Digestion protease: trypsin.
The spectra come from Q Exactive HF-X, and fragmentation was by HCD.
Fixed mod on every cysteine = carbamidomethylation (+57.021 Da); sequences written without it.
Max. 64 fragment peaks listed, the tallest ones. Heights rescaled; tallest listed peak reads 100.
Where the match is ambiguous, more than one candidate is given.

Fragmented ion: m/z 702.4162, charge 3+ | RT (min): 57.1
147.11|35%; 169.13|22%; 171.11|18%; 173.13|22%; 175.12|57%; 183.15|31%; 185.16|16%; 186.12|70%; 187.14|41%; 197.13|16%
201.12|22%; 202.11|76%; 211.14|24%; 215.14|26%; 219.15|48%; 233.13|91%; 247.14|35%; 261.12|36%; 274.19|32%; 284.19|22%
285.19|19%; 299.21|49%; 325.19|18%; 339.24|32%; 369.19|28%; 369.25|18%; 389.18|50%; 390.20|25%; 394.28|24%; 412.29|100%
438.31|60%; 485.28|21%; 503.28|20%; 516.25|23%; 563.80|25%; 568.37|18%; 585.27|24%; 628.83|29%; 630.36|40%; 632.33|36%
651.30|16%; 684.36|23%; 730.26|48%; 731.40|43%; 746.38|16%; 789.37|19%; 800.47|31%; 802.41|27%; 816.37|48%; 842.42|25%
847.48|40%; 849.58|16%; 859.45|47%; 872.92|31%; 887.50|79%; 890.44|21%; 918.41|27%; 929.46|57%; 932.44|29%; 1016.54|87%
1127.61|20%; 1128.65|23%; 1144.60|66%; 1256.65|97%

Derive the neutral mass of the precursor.
2104.227 Da, found by subtracting 1.00728 from the m/z and multiplying the difference by 3.

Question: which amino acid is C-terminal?
K = lysine.

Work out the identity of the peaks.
[(147.11, "y1"), (171.11, "b2"), (299.21, "b3"), (339.24, "int. KLP"), (390.20, "y3"), (394.28, "b4-18"), (412.29, "b4"), (438.31, "int. PIKV"), (503.28, "y4"), (628.83, "y11^2"), (632.33, "y5"), (731.40, "y6"), (842.42, "y7-17"), (847.48, "y15^2"), (849.58, "b8"), (859.45, "y7"), (1256.65, "y11")]

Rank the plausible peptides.
#1 IGKLPIKVPSNVQVEINEK | 0.99
Probable second peptide in the scan: M(+15.99)LQESVAAELAAR, 2+, precursor 702.86. Ions: y1 175.12, b2 261.12, b3 389.18, y6 630.36, y9 887.50, y10 1016.54, y11 1144.60